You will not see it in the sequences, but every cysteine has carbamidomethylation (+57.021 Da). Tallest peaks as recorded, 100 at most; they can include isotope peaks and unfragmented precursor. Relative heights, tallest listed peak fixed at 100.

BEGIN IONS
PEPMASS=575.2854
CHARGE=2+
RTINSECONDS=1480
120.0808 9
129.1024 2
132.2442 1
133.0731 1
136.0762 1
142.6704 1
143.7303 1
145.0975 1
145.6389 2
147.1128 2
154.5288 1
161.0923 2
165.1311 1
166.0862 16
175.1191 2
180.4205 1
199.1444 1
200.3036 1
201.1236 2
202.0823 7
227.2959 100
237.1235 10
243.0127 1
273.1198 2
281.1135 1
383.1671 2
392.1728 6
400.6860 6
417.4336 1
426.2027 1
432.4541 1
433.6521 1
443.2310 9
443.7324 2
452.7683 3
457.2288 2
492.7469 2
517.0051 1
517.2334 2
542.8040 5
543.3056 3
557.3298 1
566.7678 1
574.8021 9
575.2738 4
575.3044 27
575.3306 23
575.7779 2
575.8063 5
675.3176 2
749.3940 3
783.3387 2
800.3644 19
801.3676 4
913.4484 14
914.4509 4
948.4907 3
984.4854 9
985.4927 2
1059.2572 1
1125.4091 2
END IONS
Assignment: SNAQRQDIAF, near certain, 99%
Modifications: none
Monoisotopic mass: 1148.5574 Da
Bonds covered: 6 of 9
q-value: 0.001
Protein: Annexin A2 (ANXA2, P07355)
Protein positions: 64-73
Measured neutral mass: 1148.556 Da
Specificity: one end was not made by the enzyme
Order not shown by the fragments: S1-N2, R5-D7
Fragment ions: [(120.08, "Imm-F"), (166.09, "y1"), (202.08, "b2"), (237.12, "y2"), (273.12, "b3"), (383.17, "b4-H2O"), (392.17, "b7-NH3^2+"), (400.69, "b7^2+"), (457.23, "b8^2+"), (492.75, "b9^2+"), (566.77, "prec-NH3^2+"), (749.39, "y6"), (783.34, "b7-NH3"), (800.36, "b7"), (801.37, "b7 iso1"), (913.45, "b8"), (914.45, "b8 iso1"), (948.49, "y8"), (984.49, "b9"), (985.49, "b9 iso1")]

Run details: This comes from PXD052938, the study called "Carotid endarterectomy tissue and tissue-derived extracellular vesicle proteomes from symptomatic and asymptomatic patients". The sample was sourced from Homo sapiens. The digestion used trypsin. MS instrument: Orbitrap Exploris 480 | fragmentation: HCD.